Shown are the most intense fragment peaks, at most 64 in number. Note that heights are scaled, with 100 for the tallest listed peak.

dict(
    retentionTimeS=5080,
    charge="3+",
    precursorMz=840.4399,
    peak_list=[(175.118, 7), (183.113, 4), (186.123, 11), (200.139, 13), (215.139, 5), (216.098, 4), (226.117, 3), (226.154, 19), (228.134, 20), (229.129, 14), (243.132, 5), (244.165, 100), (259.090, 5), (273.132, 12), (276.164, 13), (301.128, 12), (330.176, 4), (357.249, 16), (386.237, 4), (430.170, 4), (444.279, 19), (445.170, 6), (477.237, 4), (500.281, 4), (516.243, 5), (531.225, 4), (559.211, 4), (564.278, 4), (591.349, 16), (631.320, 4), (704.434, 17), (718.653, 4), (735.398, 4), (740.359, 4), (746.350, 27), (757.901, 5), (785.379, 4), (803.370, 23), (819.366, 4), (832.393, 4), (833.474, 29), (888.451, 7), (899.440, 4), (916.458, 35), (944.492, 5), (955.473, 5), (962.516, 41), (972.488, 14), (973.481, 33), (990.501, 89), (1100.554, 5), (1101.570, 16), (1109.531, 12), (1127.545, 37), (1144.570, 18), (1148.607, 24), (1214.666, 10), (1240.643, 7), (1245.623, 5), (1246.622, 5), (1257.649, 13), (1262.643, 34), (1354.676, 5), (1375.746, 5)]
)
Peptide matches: no reliable match

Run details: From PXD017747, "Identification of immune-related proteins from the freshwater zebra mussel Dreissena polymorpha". The biological source of the sample is Dreissena polymorpha. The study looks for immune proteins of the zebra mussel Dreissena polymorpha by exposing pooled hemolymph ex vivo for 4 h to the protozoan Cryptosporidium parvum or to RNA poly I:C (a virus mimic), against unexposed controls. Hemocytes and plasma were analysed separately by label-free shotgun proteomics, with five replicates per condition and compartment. Enzymatic digestion was performed using trypsin. The spectra were recorded on Q Exactive HF.